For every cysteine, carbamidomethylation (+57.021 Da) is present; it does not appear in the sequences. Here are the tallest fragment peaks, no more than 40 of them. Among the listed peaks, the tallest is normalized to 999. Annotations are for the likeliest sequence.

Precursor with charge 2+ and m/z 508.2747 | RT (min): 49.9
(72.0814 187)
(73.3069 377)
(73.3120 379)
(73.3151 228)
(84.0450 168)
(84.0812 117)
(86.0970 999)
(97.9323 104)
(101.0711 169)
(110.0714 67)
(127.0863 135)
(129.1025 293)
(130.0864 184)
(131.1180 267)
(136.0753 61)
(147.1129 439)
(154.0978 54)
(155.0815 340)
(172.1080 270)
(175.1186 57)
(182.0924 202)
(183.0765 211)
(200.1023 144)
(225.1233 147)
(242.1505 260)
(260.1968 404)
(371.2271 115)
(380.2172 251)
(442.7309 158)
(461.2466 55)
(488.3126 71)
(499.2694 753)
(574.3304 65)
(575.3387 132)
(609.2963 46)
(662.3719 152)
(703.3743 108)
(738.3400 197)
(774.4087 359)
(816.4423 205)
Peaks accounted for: 72.0814 V immonium, 84.0450 E-H2O immonium, 84.0812 K-NH3 immonium, 86.0970 L/I immonium, 101.0711 a1, 127.0863 int(GP-CO), 129.1025 y1-H2O, 130.0864 y1-NH3, 147.1129 y1, 155.0815 int(GP), 172.1080 a2, 182.0924 b2-H2O, 183.0765 b2-NH3, 200.1023 b2, 260.1968 y2, 371.2271 y3-H2O, 380.2172 y7++, 488.3126 y4, 499.2694 prec-H2O++, 575.3387 y5, 609.2963 b7-H2O, 662.3719 y6, 738.3400 b8-H2O, 816.4423 y8
Rank 1: QAGPSSVEIK - confident, 99%
Modified residues: none
Formula: C43H74N12O16
Mass error: +0.3 ppm
Cleavages seen: 7 of 9
Organism: Nematostella vectensis
Order not fixed by the main ion series: Q1-A2, V7-E8

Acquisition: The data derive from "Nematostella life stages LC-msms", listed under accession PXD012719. Sample organism: Nematostella vectensis. Digested with trypsin. Precursors were fragmented using HCD; instrument: Q Exactive.